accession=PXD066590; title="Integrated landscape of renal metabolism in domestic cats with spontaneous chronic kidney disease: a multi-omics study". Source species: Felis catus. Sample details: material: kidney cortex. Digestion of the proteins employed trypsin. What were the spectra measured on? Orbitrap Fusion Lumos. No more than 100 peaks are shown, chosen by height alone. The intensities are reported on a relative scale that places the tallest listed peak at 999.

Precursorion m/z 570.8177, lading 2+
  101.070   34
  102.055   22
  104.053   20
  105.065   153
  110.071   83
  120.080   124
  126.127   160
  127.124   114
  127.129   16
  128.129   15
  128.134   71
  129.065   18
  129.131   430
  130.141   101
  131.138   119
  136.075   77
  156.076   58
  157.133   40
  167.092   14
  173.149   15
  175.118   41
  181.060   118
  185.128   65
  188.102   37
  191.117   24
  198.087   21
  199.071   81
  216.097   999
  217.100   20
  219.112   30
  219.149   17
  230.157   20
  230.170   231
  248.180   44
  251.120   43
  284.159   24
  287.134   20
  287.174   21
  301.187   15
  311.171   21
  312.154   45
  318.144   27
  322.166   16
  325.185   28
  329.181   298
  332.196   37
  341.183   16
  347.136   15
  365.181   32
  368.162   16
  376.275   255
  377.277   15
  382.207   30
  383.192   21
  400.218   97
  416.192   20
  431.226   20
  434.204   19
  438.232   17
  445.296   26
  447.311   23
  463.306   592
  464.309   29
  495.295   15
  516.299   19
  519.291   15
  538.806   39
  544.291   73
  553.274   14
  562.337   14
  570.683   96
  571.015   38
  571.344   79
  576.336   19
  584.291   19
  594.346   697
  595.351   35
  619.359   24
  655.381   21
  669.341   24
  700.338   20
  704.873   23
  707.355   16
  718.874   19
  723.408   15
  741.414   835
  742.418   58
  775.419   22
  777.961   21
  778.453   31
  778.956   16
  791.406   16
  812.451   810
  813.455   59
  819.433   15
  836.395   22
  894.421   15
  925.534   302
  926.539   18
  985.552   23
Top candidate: SQIAFMSK[+229.1629] (firm)
Elemental formula: C48[13C]4H86N11[15N]O14S
Calculated mass: 1139.6212 Da
Error: -0.3 ppm
Share of listed intensity explained: 80%
Backbone bonds with an ion: 6 of 7
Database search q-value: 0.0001
From protein: Glucosylceramidase beta 3 (gene/pseudogene) (GBA3, A0ABI7ZG03)
Order not fixed by the main ion series: S1-Q2
Fragment ions: 216.097 is b2, 741.414 is y4, 812.451 is y5, 594.346 is y3, 463.306 is y2, 129.131 is tag reporter, 925.534 is y6, 329.181 is b3, 376.275 is y1, 230.170 is whole tag, 126.127 is tag reporter, 120.080 is immonium F, 131.138 is tag reporter, 127.124 is tag reporter, 130.141 is tag reporter, 400.218 is b4, 199.071 is b2-NH3, 128.134 is tag reporter, 185.128 is int(IA), 813.455 is y5 isotope, 742.418 is y4 isotope, 312.154 is b3-NH3, 157.133 is int(IA-CO), 332.196 is int(IAF), 188.102 is a2, 595.351 is y3 isotope, 101.070 is immonium Q, 382.207 is b4-H2O, 219.112 is int(AF), 464.309 is y2 isotope, 445.296 is y2-H2O, 191.117 is int(AF-CO), 383.192 is b4-NH3, 198.087 is b2-H2O, 311.171 is b3-H2O, 217.100 is b2 isotope, 104.053 is immonium M, 576.336 is y3-H2O, 926.539 is y6 isotope, 127.129 is tag reporter, 301.187 is a3, 128.129 is tag reporter, 723.408 is y4-H2O, 377.277 is y1 isotope